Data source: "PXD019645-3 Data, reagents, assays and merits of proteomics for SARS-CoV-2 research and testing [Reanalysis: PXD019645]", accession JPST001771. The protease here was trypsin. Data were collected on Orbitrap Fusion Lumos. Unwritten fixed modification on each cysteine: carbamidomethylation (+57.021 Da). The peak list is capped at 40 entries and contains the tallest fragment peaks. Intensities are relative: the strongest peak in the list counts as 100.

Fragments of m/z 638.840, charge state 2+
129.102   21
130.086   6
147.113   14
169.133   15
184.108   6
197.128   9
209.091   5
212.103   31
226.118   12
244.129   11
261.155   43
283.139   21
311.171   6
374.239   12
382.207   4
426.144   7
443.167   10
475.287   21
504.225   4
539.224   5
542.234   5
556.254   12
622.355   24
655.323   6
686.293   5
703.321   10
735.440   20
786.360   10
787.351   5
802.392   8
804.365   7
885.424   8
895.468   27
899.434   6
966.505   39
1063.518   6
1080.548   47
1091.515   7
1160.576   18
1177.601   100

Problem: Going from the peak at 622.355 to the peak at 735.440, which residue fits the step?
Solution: Peak-to-peak difference 113.085; matches leucine or isoleucine (L/I), residue mass 113.084.

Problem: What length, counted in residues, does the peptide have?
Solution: A total of 11 residues.

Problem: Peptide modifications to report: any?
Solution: Nope.

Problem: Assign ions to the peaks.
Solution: {"1177.601": "y10", "1080.548": "y9", "261.155": "y2", "966.505": "y8", "212.103": "int(PN)", "895.468": "y7", "622.355": "y5", "475.287": "y4", "129.102": "y1-H2O", "283.139": "int(PNA)", "735.440": "y6", "1160.576": "y10-NH3", "169.133": "a2", "147.113": "y1", "556.254": "int(PNACL)", "374.239": "y3", "244.129": "y2-NH3", "703.321": "int(PNACLF)", "443.167": "int(PNAC)", "197.128": "b2", "802.392": "b7", "885.424": "b8-H2O", "655.323": "b6", "1063.518": "y9-NH3", "184.108": "int(PN-CO)", "311.171": "b3", "130.086": "y1-NH3", "542.234": "b5", "382.207": "b4"}

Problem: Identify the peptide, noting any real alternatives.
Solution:
#1 VPNACLFTINK, firm